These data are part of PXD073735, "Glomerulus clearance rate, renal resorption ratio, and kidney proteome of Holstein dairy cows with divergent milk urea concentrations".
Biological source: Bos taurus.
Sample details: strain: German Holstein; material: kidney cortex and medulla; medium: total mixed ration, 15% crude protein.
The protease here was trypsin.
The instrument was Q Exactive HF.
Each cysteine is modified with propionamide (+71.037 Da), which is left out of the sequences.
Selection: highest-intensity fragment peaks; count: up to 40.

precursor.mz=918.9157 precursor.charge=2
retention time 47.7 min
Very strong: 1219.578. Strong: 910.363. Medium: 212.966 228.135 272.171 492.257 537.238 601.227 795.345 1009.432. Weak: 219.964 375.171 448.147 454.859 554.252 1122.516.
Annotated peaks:
272.17,y2
492.26,y4
795.35,y6
910.36,y7
1009.43,y8
1122.52,y9
1219.58,y10
228.14,b3
375.17,b4
601.23,b6-NH3
448.15,int(GM(ox)NE)
Putative IDs:
1) GIGM(ox)NEPLVDCEGYPR	very strong
Modified residues: oxidation on M4
Chemical formula: C77H121N21O27S2
Theoretical neutral mass: 1835.8182 Da
Precursor error: -0.7 ppm
Explained intensity: 81%
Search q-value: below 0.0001
Organism: Bos taurus
Neutral mass: 1835.817 Da